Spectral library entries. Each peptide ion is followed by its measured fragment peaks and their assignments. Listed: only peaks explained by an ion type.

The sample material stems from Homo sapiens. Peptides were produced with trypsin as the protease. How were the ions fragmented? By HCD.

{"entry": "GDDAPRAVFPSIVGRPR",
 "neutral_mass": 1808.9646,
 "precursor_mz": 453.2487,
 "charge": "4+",
 "moz": [120.081, 145.060, 173.056, 272.171, 288.082, 294.515, 392.742, 432.758, 441.269, 468.271, 484.624, 508.303, 514.803, 546.645, 567.336, 584.366, 584.991, 782.374],
 "abundance": [100, 16, 23, 5, 12, 8, 10, 5, 59, 6, 57, 59, 12, 83, 8, 9, 5, 7],
 "ion": ["imm F", "a2", "b2", "y2", "b3", "y8^3+", "y7^2+", "y8-NH3^2+", "y8^2+", "y4-NH3", "y13^3+", "y14^3+", "y9^2+", "y15^3+", "y5-NH3", "y5", "y16^3+", "b8"]}
Confidence: confident